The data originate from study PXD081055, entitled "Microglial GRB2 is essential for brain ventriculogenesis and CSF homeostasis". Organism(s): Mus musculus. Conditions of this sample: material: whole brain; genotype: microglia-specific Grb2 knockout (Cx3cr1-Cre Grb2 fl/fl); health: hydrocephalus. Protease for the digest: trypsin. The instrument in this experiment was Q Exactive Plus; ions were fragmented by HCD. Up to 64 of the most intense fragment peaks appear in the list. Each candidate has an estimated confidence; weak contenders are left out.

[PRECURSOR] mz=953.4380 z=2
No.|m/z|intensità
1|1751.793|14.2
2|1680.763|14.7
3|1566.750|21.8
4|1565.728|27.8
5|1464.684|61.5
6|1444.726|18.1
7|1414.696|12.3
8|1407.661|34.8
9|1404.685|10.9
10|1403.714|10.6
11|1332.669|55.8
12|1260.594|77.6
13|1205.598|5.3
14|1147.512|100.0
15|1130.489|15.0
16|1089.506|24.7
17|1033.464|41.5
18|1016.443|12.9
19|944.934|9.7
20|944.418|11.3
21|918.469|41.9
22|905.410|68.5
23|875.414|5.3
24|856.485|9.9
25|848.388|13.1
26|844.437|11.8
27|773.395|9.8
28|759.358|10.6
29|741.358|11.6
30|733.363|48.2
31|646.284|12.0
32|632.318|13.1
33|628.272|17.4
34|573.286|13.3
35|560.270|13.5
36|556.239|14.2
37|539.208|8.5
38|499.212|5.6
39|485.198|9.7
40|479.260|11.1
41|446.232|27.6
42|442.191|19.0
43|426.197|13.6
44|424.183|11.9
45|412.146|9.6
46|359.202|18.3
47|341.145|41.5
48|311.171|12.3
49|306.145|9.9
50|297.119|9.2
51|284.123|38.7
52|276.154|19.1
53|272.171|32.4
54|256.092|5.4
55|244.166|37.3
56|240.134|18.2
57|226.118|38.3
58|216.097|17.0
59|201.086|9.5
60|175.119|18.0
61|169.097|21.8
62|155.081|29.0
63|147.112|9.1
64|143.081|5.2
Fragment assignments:
* 155.081 = b2
* 169.097 = PA internal
* 175.119 = y1
* 226.118 = b3
* 272.171 = y2
* 284.123 = PAD internal
* 306.145 = TGF internal
* 341.145 = b4
* 359.202 = y3
* 424.183 = b5-H2O
* 442.191 = b5
* 446.232 = y4
* 499.212 = b6
* 628.272 = b7-H2O
* 632.318 = y5
* 646.284 = b7
* 733.363 = y6
* 741.358 = b8-H2O
* 759.358 = b8
* 848.388 = y7
* 905.410 = y8
* 944.934 = p-NH3 2+
* 1016.443 = y9-NH3
* 1033.464 = y9
* 1130.489 = y10-NH3
* 1147.512 = y10
* 1260.594 = y11
* 1407.661 = y12
* 1464.684 = y13
* 1565.728 = y14
* 1680.763 = y15
* 1751.793 = y16
Candidate sequences:
- GPADTGFLNQGDTWSSPR (almost certain)
Mods: none | Molecular formula: C82H120N24O29 | Calculated mass: 1904.8653 Da | Intensity explained: 65% | Cleavages seen: 16 of 17 | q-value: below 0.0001 | Protein: PH and SEC7 domain-containing protein 1 (Psd, Q5DTT2) | Observed mass: 1904.861 Da | Order taken from the database: G1-P2